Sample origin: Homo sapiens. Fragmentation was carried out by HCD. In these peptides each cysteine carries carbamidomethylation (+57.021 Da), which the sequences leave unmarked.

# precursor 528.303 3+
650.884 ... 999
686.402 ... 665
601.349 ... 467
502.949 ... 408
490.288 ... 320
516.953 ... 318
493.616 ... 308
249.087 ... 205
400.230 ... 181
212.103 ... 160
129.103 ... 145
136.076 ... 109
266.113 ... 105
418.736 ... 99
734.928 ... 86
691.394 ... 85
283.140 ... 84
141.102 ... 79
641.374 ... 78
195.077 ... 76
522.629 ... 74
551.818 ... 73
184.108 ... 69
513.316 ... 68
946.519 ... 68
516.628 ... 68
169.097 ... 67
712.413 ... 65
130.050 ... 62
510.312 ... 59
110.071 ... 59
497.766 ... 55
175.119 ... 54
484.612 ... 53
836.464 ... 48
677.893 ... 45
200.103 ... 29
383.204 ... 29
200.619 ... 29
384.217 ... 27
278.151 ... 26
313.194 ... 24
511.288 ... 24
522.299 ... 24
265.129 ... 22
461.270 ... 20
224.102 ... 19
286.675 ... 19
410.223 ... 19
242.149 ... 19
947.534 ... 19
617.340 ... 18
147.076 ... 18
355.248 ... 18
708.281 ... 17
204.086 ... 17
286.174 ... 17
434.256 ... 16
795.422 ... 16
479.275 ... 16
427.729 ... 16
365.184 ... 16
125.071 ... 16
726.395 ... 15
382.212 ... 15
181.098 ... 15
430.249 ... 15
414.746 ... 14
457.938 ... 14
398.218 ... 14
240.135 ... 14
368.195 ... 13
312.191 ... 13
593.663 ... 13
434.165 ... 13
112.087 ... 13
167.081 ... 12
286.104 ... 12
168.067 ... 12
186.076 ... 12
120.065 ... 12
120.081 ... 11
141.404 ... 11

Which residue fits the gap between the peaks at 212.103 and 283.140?
Gap: 71.037 | Match: alanine (A) | Residue mass: 71.037

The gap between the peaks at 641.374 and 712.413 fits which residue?
Measured gap 71.039 versus residue mass 71.037: a match to alanine (A).

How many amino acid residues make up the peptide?
Residue count: 14.

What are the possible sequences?
NPAVVRPHAQIPQR
Chance of being right: 99%

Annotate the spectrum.
  110.071 imm. H
  112.087 imm. R-NH3
  141.102 int(PA-CO)
  169.097 int(PA)
  175.119 y1
  184.108 a2
  195.077 b2-NH3
  200.103 int(AQ)
  200.619 y3++
  212.103 b2
  242.149 int(QI)
  265.129 b3-H2O
  266.113 b3-NH3
  283.140 b3
  355.248 int(VVR)
  365.184 b4-NH3
  382.212 b4
  383.204 y3-NH3
  400.230 y3
  434.256 y11+++
  457.938 y12+++
  490.288 y13+++
  513.316 y4
  522.299 precursor-H2O+++
  522.629 precursor-NH3+++
  551.818 y9++
  601.349 y10++
  641.374 y5
  650.884 y11++
  677.893 y12-NH3++
  686.402 y12++
  712.413 y6
  734.928 y13++
  946.519 y8